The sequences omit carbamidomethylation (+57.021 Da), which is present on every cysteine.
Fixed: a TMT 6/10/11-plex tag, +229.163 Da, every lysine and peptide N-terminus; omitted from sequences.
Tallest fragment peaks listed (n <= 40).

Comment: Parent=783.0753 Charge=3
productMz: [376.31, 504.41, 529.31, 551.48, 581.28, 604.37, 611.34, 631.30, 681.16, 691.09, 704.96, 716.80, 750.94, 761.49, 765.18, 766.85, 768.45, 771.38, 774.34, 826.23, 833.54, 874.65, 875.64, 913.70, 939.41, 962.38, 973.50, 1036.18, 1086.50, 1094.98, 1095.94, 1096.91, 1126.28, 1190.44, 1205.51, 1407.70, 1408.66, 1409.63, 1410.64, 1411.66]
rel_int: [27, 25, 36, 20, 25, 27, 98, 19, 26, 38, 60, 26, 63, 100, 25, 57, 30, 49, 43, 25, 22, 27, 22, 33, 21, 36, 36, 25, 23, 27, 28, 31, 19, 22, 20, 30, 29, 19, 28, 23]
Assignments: y5+ (581.28), y8+ +GST (826.23), y9+ +I (939.41), y10+ +F (1086.50), y14+++ (611.34), y16++ +GG (973.50), b7++ (551.48), b8++ +C (631.30), b9++ +F (704.96), b10++ +I (761.49), b12++ +GS (833.54)
Possible sequences:
* GDGGKVECFIGSTPPPDR	strong
Modifications: only the fixed ones
Chemical formula: C96[13C]8H165N25[15N]2O32S
Precursor mass error: -0.1 ppm
Bond coverage: 8 of 17
Protein match: Kin of IRRE-like protein 1 (KIRREL1, Q96J84)
Protein's organism: Homo sapiens
Order taken from the database: G1-D2, K5-E7, G11-S12, P14-R18

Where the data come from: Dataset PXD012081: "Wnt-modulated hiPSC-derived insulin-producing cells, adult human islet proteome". This sample is of Homo sapiens origin. Digestion of the proteins employed trypsin. Peptides were fragmented with CID and the spectra were recorded on Orbitrap Fusion. Expect fragment mass errors of up to 0.5 m/z.